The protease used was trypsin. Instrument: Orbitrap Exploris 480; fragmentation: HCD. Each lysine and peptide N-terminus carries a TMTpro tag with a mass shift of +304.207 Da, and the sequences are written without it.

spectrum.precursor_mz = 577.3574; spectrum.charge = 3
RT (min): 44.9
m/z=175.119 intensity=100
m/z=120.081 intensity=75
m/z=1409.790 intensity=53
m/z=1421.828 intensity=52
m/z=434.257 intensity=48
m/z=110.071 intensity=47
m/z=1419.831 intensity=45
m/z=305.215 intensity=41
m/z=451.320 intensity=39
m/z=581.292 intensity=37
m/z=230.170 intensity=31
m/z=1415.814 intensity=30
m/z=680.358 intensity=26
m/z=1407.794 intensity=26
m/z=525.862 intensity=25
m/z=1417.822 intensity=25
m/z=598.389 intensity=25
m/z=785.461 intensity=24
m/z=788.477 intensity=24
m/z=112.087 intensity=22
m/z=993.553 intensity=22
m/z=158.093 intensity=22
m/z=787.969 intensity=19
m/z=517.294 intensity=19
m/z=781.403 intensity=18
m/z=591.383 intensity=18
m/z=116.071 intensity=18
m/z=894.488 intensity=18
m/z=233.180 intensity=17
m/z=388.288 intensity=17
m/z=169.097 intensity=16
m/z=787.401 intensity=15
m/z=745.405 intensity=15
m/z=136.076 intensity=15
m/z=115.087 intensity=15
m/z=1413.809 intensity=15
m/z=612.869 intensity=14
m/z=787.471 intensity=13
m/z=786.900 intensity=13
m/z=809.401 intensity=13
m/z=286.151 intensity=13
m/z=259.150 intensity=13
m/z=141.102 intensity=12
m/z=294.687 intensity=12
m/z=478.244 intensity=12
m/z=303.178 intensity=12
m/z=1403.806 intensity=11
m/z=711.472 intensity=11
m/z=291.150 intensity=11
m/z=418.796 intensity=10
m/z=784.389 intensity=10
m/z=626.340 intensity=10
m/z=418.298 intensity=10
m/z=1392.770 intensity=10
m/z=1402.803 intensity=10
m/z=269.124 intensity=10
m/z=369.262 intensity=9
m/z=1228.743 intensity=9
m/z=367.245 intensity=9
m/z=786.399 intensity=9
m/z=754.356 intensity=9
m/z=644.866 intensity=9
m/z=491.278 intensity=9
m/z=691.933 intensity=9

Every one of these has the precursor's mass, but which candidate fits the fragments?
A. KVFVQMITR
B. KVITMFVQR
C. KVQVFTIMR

Candidate B. The number of matched b and y ions is 5 for A, 10 for B and 5 for C.

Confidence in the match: confident, 99%
Assignments: 112.087 -> immonium R-NH3, 120.081 -> immonium F, 158.093 -> y1-NH3+, 175.119 -> y1+, 286.151 -> y2-NH3+, 303.178 -> y2+, 305.215 -> intact tag, 369.262 -> b1++, 418.796 -> b2++, 525.862 -> b4++, 591.383 -> b5++, 680.358 -> y5+, 781.403 -> y6+, 894.488 -> y7+, 993.553 -> y8+